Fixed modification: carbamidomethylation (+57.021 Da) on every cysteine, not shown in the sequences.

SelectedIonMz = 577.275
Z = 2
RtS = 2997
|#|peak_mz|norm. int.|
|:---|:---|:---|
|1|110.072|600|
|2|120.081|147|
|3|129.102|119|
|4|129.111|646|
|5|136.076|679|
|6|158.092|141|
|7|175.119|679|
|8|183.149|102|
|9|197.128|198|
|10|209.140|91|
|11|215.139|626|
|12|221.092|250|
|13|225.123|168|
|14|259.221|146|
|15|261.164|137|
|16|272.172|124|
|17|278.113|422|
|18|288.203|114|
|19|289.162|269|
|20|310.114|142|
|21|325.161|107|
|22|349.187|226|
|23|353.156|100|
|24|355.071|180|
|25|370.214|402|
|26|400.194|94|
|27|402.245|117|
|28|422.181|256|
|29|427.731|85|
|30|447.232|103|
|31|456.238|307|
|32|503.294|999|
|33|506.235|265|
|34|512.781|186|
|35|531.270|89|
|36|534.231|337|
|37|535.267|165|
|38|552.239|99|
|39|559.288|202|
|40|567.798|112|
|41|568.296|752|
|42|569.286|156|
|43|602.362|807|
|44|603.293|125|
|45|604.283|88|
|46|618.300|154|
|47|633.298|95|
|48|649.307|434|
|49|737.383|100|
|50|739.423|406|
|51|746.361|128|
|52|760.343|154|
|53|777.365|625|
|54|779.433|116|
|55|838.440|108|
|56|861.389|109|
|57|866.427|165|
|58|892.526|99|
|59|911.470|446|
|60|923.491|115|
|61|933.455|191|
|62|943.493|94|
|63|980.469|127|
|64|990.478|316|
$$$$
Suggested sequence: YGGVQNLCSR (0.99)
Matched intensity: 27%
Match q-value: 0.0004
Protein match: Plasma membrane calcium-transporting ATPase 4 (ATP2B4, P23634)
Residues: 48-57
Taxon: Homo sapiens
Specificity: one end was not made by the enzyme
Ion assignments: 175.119 is y1, 422.181 is y3, 535.267 is y4, 649.307 is y5, 325.161 is y5(2+), 777.365 is y6, 933.455 is y8, 990.478 is y9, 221.092 is b2, 278.113 is b3, 158.092 is y1-NH3, 760.343 is y6-NH3, 136.076 is Imm-Y

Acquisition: This sample is of Homo sapiens origin. Postmortem brain regions affected in the limbic stage of Alzheimer's disease (Braak III-IV) were compared with control brains by global proteomics, acetylation stoichiometry and phosphoproteomics. The regions are total hippocampus, CA1, entorhinal cortex and perirhinal cortex. Only 7 runs are deposited here, all from Alzheimer's disease tissue, mostly phosphoproteome runs. Recorded for this sample: material: brain tissue, entorhinal cortex; clinical group: Alzheimer's disease (Braak stage III-IV); extract: NAS-d3 chemical acetylation, unenriched peptides (global proteome and acetylome). The sample was digested using trypsin. Instrument = Q Exactive HF; fragmentation = HCD.